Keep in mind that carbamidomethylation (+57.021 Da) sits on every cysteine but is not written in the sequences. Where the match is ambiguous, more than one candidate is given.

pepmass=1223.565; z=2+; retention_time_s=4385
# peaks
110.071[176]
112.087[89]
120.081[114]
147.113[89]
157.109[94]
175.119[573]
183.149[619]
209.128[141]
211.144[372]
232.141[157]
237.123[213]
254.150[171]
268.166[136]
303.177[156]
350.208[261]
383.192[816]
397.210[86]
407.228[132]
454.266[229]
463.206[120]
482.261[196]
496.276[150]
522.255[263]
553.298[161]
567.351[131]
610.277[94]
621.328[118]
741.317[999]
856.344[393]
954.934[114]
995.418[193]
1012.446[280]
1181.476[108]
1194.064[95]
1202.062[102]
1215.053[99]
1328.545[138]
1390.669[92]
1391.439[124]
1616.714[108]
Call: (carb)-LPIGDVATQYFADRDMFCAGR, probability 0.90
PTMs: carbamylation on the N-terminus
Calculated monoisotopic mass: 2445.1206 Da
Backbone bonds with an ion: 9 of 20
Organism: Homo sapiens
Measured neutral mass: 2445.115 Da
Fragment annotation: 112.087 R-NH3 immonium | 120.081 F immonium | 157.109 y(1)-H2O | 175.119 y(1) | 183.149 PI-CO internal | 211.144 PI internal | 232.141 y(2) | 254.150 b(2) | 268.166 PIG internal | 303.177 y(3) | 383.192 PIGD internal | 463.206 y(4) | 482.261 PIGDV internal | 553.298 PIGDVA internal | 610.277 y(5) | 741.317 y(6) | 856.344 y(7) | 995.418 y(8)-NH3 | 1012.446 y(8) | 1181.476 y(10)-NH3 | 1215.053 p-NH3++ | 1328.545 y(11)-NH3

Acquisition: Sample source (organism): Homo sapiens. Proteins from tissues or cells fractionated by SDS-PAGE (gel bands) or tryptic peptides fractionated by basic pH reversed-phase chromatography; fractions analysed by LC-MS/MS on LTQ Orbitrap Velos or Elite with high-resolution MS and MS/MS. Sample conditions: clinical group: histologically normal; time: adult; material: CD4+ T cells; extract: basic reversed-phase peptide fractionation; method: basic reversed-phase fractionation, LTQ Orbitrap Velos; fraction: 01. Proteolysis was carried out with trypsin. Note that fragmentation was by HCD.